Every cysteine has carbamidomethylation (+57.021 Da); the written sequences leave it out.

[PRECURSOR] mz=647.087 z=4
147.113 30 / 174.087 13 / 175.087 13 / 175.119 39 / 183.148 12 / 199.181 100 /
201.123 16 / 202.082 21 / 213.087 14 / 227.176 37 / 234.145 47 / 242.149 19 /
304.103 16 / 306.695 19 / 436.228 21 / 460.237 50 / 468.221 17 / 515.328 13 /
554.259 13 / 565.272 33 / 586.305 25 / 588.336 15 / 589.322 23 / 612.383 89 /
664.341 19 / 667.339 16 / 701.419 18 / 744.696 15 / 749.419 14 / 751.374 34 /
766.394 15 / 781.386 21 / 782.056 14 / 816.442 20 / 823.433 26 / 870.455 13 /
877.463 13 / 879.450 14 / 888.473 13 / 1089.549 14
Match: LLQAGFHELKETESWDIKPESK
Certainty: fairly high
Alternatives: none
Bonds covered: 8 of 21 | Source protein: Aspartyl aminopeptidase (DNPEP, Q2HJH1) | Residues: 38-59 | Organism: Bos taurus | Neutral mass: 2584.319 Da
Peak annotations:
- y_1, 147.113
- y_2, 234.145
- y_4, 460.237
- y_5, 588.336
- y_6, 701.419
- y_7, 816.442
- y_9, 1089.549
- b_2, 227.176
- b_7-H2O, 749.419
- b_8-NH3, 879.450
- a_2, 199.181

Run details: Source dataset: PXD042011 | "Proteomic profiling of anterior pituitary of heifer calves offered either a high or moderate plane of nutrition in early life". Species: Bos taurus. Recorded for this sample: material: anterior pituitary; time: 21 weeks of age. The peptides result from digestion with trypsin. Note that the data were acquired on Q Exactive HF with HCD fragmentation.